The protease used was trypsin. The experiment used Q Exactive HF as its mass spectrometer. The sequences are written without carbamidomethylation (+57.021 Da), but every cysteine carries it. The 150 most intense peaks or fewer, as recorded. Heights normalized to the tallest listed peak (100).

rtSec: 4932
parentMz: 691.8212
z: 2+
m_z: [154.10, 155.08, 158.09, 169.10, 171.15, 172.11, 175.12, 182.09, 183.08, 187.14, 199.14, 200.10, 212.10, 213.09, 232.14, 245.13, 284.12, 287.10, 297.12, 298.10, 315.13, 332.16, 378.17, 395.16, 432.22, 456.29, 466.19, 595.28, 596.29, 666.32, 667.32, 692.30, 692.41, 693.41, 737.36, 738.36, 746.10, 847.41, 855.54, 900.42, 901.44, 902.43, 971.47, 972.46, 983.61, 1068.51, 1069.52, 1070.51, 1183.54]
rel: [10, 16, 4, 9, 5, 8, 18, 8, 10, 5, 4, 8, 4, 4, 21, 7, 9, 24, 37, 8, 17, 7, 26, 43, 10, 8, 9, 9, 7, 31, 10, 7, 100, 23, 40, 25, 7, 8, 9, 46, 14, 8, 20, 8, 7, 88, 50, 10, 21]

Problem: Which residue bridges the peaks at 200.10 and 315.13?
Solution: Observed difference: 115.03. Matching residue: aspartate (D). Residue mass: 115.03.

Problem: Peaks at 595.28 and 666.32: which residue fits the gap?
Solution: Gap: 71.04 | Match: alanine (A) | Residue mass: 71.04

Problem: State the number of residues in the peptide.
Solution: Peptide length = 13 residues.

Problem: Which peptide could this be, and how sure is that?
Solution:
- QADPAYAAYAEGR 99%

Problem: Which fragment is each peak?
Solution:
y1 175.12
y2 232.14
y4 432.22
y5 595.28
y6 666.32
y7 737.36
y8 900.42
y9 971.47
y10 1068.51
y11 1183.54
b2 200.10
b3 315.13
y1-NH3 158.09
b2-H2O 182.09
b2-NH3 183.08
b3-H2O 297.12
b3-NH3 298.10
b4-NH3 395.16
b5-NH3 466.19
a2 172.11
int PA 169.10
int DP 213.09
int ADP 284.12
int PAY 332.16
y6 isotope 667.32
y7 isotope 738.36
y10 isotope 1069.52
y10 2nd isotope 1070.51

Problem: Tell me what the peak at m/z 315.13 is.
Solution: The m/z 315.13 peak is b3, meaning the first 3 residues (QAD), charge 1+.

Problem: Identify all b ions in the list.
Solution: b2 and b3.

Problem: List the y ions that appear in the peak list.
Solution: y1, y2, y4, y5, y6, y7, y8, y9, y10 and y11.